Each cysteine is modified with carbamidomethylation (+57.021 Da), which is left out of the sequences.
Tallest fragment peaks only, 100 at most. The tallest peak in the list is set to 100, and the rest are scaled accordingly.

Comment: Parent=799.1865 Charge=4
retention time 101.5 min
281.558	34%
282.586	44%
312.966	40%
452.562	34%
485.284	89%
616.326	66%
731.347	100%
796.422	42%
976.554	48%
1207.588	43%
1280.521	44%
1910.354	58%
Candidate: GAALATLIHQVLEAPGVYVFGELLDMPNVR (prob. 0.60); alternatively anything else (prob. 0.40)
Interpreted peaks: 485.28 [y4], 616.33 [y5], 731.35 [y6], 976.55 [b10]

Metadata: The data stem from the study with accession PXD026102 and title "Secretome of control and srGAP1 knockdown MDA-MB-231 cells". Species of origin: Homo sapiens. Sample details: strain: MDA-MB-231; material: conditioned medium (secretome); health: breast cancer; time: 48 h conditioning. Digested with trypsin. The experiment used Q Exactive HF as its mass spectrometer.